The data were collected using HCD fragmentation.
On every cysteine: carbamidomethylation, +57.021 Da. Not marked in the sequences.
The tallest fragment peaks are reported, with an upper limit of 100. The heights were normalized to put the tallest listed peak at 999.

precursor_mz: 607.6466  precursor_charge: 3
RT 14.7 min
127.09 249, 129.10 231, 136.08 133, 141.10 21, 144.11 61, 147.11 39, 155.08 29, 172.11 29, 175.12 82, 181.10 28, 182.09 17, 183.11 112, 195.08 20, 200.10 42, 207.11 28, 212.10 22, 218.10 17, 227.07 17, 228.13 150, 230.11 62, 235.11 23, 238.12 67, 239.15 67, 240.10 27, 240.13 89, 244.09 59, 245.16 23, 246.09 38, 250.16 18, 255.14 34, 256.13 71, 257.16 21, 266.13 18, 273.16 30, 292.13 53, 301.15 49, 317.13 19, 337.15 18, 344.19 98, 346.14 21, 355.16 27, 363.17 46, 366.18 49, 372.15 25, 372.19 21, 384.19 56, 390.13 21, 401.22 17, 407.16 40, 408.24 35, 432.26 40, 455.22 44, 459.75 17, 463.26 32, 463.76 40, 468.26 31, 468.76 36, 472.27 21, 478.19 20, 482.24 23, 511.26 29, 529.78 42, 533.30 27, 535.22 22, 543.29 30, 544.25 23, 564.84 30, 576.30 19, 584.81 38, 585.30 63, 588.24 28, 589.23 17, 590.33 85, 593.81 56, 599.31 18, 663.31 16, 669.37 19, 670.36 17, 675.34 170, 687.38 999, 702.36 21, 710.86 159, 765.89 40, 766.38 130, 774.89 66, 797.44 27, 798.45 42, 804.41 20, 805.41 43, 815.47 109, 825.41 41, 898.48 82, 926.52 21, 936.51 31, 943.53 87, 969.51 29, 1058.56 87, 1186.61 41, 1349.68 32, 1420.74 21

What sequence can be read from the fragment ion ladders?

Converting the precursor at m/z 607.6466 (3+) to neutral mass gives 1819.918 Da.

y series, C-terminal residue first, counted from water plus a proton (19.018):
y1 175.12: +156.10 = R
y? 432.26: +257.14 = a gap that fits E + K, or R + T (order open)
y? 533.30: +101.04 = T
y? 590.33: +57.03 = G
y? 687.38: +97.05 = P
y? 815.47: +128.09 = K
y? 943.53: +128.06 = Q
y? 1058.56: +115.03 = D
y? 1186.61: +128.05 = Q
y? 1349.68: +163.07 = Y
Whole peptide (MH+) minus the last y ion: 471.25 = unidentified residues

b series from the N-terminal end, starting value H+ (1.007):
b1 172.11: +171.10 = K with the terminal +43.01
b2 273.16: +101.05 = T
b3 401.22: +128.06 = Q

From b 401.22, y 1349.68 and the neutral mass: 71.03 = A

Together the steps give (carb)-KTQAYQDQKPGT(257.14 Da)R, with each open stretch written as its mass.

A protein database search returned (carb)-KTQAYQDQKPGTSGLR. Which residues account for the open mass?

The gap of 257.14 is SGL, calculated 257.138.
Calculated mass 1819.918 Da; observed 1819.918 Da.

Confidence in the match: firm, 99%
Annotated peaks:
| m/z | ion |
|---|---|
| 127.09 | internal-PG-CO |
| 136.08 | Y immonium |
| 144.11 | a1 |
| 155.08 | internal-PG |
| 172.11 | b1 |
| 175.12 | y1 |
| 200.10 | internal-QA |
| 207.11 | internal-AY-CO |
| 212.10 | internal-TQ-H2O |
| 230.11 | internal-TQ |
| 235.11 | internal-AY |
| 244.09 | internal-QD |
| 245.16 | a2 |
| 255.14 | b2-H2O |
| 256.13 | b2-NH3 |
| 257.16 | internal-QK |
| 273.16 | b2 |
| 292.13 | internal-YQ |
| 301.15 | internal-TQA |
| 344.19 | y7++ |
| 363.17 | internal-QAY |
| 372.15 | internal-QDQ |
| 372.19 | internal-DQK |
| 384.19 | b3-NH3 |
| 401.22 | b3 |
| 407.16 | internal-YQD |
| 408.24 | y8++ |
| 432.26 | y4 |
| 455.22 | b4-NH3 |
| 463.26 | y9-H2O++ |
| 463.76 | y9-NH3++ |
| 472.27 | y9++ |
| 478.19 | internal-AYQD |
| 529.78 | y10++ |
| 533.30 | y5 |
| 535.22 | internal-YQDQ |
| 584.81 | y11-H2O++ |
| 585.30 | y11-NH3++ |
| 590.33 | y6 |
| 593.81 | y11++ |
| 669.37 | y7-H2O |
| 670.36 | y7-NH3 |
| 675.34 | y12++ |
| 687.38 | y7 |
| 710.86 | y13++ |
| 765.89 | y14-H2O++ |
| 766.38 | y14-NH3++ |
| 774.89 | y14++ |
| 798.45 | y8-NH3 |
| 815.47 | y8 |
| 825.41 | y15++ |
| 943.53 | y9 |
| 1058.56 | y10 |
| 1186.61 | y11 |
| 1349.68 | y12 |